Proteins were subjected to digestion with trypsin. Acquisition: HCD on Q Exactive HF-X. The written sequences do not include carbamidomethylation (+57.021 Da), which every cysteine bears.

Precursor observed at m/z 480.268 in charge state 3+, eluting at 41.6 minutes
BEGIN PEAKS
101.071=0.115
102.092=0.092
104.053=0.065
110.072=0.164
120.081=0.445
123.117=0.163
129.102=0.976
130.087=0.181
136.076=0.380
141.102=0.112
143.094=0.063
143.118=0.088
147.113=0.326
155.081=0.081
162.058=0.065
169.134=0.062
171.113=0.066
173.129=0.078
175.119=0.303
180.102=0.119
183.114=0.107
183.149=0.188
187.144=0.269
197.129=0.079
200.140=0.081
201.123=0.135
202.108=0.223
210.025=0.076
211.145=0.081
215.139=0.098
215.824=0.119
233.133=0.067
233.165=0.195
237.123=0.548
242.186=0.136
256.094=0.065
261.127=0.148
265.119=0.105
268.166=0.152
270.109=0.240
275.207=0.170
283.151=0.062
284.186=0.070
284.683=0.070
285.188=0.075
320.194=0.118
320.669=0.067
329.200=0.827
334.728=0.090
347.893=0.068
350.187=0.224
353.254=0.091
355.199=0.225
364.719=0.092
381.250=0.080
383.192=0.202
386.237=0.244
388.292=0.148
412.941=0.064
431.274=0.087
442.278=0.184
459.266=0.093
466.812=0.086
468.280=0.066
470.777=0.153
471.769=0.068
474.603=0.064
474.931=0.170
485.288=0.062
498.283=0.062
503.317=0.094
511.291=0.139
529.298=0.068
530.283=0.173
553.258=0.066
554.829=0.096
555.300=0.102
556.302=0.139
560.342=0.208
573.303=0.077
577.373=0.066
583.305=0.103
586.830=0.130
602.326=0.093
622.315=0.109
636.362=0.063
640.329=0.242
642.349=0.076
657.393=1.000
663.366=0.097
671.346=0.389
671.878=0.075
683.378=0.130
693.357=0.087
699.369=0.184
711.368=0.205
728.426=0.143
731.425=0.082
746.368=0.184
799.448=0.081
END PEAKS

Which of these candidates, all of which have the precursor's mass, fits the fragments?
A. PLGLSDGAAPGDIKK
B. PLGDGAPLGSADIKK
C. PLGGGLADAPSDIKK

A
Ion types: b and y; matched: 16 for A, 7 for B and 7 for C.

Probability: 0.99
Marked peaks:
m/z 129.102: y1-18
m/z 130.087: y1-17
m/z 147.113: y1
m/z 183.149: a2
m/z 211.145: b2
m/z 268.166: b3
m/z 270.109: internal PGD
m/z 275.207: y2
m/z 320.194: y6-18^2
m/z 329.200: y6^2
m/z 353.254: a4
m/z 364.719: y7^2
m/z 381.250: b4
m/z 383.192: internal PGDI
m/z 388.292: y3
m/z 468.280: b5
m/z 503.317: y4
m/z 511.291: internal PGDIK
m/z 560.342: y5
m/z 583.305: b6
m/z 622.315: b7-18
m/z 640.329: b7
m/z 657.393: y6
m/z 693.357: b8-18
m/z 711.368: b8
m/z 728.426: y7